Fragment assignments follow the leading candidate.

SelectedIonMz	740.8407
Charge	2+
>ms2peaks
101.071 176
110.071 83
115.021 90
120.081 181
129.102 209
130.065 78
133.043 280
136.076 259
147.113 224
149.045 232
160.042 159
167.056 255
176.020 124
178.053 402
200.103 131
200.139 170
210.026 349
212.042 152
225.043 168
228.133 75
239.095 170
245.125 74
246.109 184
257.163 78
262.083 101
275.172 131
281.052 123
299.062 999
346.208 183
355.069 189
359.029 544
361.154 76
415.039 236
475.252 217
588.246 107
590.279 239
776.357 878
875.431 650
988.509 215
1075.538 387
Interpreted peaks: [(147.113, "y1"), (275.172, "y2"), (346.208, "y3"), (475.252, "y4"), (590.279, "y5"), (776.357, "y6"), (875.431, "y7"), (988.509, "y8"), (1075.538, "y9"), (246.109, "b3"), (129.102, "y1-H2O"), (257.163, "y2-H2O"), (588.246, "b6-H2O"), (361.154, "internal-C[+57.0215]SL"), (101.071, "imm Q"), (133.043, "imm C(cam)")]
Top hit: SGTC[+57.0215]SLVWDEAQK, probability 0.99
Modified residues: carbamidomethylation on C4; Molecular formula: C62H97N17O23S; Calculated mass: 1479.6664 Da; Error: +0.3 ppm; Backbone bonds with an ion: 10 of 12; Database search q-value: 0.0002; Measured neutral mass: 1479.667 Da

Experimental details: Cleavage enzyme: trypsin. The instrument was Orbitrap Fusion. The peak lists were processed by MaxQuant, which moves fragments of known charge to their 1+ m/z.